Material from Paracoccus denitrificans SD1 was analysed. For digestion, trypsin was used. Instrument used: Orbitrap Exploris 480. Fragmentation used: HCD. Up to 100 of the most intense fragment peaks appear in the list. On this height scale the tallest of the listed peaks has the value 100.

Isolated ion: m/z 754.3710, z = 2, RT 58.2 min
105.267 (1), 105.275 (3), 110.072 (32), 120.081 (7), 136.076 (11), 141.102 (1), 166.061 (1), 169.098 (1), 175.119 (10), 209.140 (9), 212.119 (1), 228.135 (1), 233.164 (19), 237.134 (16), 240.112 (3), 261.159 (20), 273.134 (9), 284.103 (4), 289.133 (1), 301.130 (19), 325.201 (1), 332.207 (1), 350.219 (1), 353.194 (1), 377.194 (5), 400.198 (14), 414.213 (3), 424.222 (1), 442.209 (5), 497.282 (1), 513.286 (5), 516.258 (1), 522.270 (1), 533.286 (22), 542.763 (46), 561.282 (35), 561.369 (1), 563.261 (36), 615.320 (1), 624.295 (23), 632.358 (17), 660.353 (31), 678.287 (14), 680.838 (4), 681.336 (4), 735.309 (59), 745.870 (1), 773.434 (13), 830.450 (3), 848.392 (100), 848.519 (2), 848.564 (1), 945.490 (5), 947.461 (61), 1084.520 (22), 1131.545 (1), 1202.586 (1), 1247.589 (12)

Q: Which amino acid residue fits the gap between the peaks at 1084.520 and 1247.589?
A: The spacing comes out at 163.069. That corresponds to tyrosine (Y), residue mass 163.063.

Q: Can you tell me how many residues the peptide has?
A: Number of residues: 13.

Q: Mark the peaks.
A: 175.119: y1, 377.194: y3, 563.261: y5, 678.287: y6, 735.309: y7, 848.392: y8, 947.461: y9, 1084.520: y10, 542.763: y10 2+, 1247.589: y11, 624.295: y11 2+, 680.838: y12 2+, 261.159: b2, 424.222: b3, 561.282: b4, 660.353: b5, 773.434: b6, 830.450: b7, 945.490: b8, 1131.545: b10, 1202.586: b11, 289.133: y2-NH3, 233.164: a2, 533.286: a4, 632.358: a5, 209.140: internal-HV-CO, 237.134: internal-HV, 273.134: internal-YH-CO, 301.130: internal-YH, 350.219: internal-HVL, 400.198: internal-YHV, 414.213: internal-LYH, 110.072: imm H, 120.081: imm F, 136.076: imm Y, 681.336: y12 2+ M+1

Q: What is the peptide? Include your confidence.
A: FLYHVLGN[+0.9840]GEAMR
Confidence in the match: 99%
Next best: none in contention

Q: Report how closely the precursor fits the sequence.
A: Taking 754.3717 as the calculated m/z, the error equals -1.0 ppm.

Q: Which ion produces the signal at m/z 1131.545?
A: What appears at m/z 1131.545 is b10, namely the first 10 residues (FLYHVLGNGE), charge 1+.

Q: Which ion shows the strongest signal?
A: That peak, m/z 848.392, is y8: the last 8 residues (LGNGEAMR), charge 1+.